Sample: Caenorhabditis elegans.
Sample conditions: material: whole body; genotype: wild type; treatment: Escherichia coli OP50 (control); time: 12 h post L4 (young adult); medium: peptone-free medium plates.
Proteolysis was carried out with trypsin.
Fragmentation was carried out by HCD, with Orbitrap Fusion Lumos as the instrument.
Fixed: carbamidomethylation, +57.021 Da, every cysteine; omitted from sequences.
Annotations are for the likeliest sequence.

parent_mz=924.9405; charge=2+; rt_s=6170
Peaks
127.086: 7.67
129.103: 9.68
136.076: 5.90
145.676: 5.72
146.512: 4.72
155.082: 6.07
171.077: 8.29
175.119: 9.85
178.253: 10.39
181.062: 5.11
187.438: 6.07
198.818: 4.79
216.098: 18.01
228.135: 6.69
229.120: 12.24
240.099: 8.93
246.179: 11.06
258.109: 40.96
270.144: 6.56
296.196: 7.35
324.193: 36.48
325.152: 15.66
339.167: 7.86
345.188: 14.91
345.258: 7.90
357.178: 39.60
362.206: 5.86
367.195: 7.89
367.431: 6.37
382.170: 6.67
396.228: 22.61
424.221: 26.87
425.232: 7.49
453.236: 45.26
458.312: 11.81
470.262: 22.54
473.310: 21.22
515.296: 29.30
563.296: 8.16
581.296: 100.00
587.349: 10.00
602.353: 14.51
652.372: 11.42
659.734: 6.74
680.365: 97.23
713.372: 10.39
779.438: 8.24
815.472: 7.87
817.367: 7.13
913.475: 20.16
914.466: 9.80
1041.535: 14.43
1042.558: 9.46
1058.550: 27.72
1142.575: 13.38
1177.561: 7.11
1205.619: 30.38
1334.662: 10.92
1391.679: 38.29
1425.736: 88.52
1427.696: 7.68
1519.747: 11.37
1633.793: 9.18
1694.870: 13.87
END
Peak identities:
| m/z | ion |
|---|---|
| 1391.679 | y12 |
| 1205.619 | y10 |
| 1058.550 | y9 |
| 216.098 | b2 |
| 1041.535 | y9-17 |
| 458.312 | y4 |
| 1519.747 | y13 |
| 1334.662 | y11 |
| 587.349 | y5 |
| 175.119 | y1 |
| 1633.793 | y14 |
| 815.472 | y7 |
Candidates:
* SQNQGEFNEEVEIGLR, 0.99
Calculated mass: 1847.8650 Da
Error: +0.8 ppm
Intensity explained: 18%
Cleavages seen: 10 of 15
From protein: La-related protein 1 (larp-1, D5MCN2)
Position in protein: 823-838
Protein's organism: Caenorhabditis elegans
Residues whose order the peaks leave open: S1-Q2, N8-E9, E10-V11, I13-L15